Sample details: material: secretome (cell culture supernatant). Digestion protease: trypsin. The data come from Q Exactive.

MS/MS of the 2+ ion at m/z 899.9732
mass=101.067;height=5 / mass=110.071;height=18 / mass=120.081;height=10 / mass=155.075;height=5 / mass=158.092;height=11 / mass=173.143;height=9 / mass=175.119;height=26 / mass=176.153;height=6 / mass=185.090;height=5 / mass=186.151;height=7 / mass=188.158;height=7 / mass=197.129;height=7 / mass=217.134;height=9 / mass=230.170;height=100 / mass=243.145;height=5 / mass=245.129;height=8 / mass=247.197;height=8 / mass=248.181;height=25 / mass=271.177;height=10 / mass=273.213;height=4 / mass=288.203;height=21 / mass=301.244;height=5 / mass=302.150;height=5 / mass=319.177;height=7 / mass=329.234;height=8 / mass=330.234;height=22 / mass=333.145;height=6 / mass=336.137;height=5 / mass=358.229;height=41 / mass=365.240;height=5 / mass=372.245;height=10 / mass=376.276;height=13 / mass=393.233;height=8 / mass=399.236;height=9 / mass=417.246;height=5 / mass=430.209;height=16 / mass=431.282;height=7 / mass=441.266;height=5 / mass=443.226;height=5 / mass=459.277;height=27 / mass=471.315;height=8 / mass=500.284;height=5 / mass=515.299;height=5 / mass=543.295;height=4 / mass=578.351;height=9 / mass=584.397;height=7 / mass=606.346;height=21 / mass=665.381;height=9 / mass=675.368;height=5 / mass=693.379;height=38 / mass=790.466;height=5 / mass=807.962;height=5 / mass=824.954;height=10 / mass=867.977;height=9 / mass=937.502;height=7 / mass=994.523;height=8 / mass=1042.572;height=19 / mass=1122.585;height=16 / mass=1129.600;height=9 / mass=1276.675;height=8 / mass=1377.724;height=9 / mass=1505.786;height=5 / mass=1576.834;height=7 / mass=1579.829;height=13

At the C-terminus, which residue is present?
It is arginine (R).

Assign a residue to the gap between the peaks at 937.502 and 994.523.
The gap is 57.021, which matches glycine (G), residue mass 57.021.

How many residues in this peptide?
13 residues.

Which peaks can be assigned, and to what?
175.119 y1 +R | 288.203 y2 +I | 417.246 y3 +E | 358.229 b1 +(tmt)-Q | 459.277 b2 +T | 606.346 b3 +F | 693.379 b4 +S | 937.502 b6 +PF | 994.523 b7 +G | 1122.585 b8 +Q | 158.092 y1-NH3 | 271.177 y2-NH3 | 399.236 y3-H2O | 500.284 y4-CH4SO | 1042.572 y9-CH4SO | 1129.600 y10-CH4SO | 1276.675 y11-CH4SO | 1377.724 y12-CH4SO | 441.266 b2-H2O | 675.368 b4-H2O | 330.234 a1 | 431.282 a2 | 578.351 a3 | 665.381 a4 | 867.977 precursor-CH4SO^2+ | 302.150 internal-PFG | 430.209 internal-PFGQ | 543.295 internal-PFGQI | 120.081 Imm-F | 230.170 cleaved tag

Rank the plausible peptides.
{"(tmt)-QTFSPFGQIM(ox)EIR": "firm"}